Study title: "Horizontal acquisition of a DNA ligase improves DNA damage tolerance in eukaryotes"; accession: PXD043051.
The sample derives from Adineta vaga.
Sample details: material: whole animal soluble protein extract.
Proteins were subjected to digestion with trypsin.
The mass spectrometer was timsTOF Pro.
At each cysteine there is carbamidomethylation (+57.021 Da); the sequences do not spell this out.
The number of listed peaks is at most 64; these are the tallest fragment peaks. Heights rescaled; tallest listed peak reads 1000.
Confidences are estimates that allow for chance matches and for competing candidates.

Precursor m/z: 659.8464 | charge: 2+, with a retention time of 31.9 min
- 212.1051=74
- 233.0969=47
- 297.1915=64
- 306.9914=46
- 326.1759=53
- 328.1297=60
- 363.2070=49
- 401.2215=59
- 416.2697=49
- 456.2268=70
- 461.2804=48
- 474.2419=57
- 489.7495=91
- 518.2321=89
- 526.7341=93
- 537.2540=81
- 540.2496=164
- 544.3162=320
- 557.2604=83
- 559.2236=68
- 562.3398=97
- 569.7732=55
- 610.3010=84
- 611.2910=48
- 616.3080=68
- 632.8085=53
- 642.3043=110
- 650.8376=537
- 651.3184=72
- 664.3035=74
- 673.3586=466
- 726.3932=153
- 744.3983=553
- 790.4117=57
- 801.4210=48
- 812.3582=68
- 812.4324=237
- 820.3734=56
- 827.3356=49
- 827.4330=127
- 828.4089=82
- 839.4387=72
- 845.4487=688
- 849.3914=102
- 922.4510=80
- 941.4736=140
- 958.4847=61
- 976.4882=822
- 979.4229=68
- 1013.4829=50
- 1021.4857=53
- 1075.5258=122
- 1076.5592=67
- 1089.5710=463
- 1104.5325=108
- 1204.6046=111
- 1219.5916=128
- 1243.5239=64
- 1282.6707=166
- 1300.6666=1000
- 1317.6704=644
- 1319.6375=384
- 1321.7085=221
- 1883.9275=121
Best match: QTIMTAEQQIR 99%
Modified residues: none
Precursor mass error: +5.4 ppm
Intensity explained: 45%
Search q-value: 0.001
Neutral mass: 1317.678 Da
Residues the ladder does not order: Q1-T2, Q9-R11
Labelled peaks: 976.4882: y8, 845.4487: y7, 744.3983: y6, 650.8376: p-H2O^2+, 673.3586: y5, 1089.5710: y9, 544.3162: y4, 726.3932: y6-H2O, 827.4330: y7-H2O, 828.4089: y7-NH3, 212.1051: b2-H2O, 651.3184: p-NH3^2+, 456.2268: b4-H2O, 958.4847: y8-H2O, 474.2419: b4, 326.1759: b3-NH3, 1013.4829: b9-H2O, 416.2697: y3, 233.0969: internal MT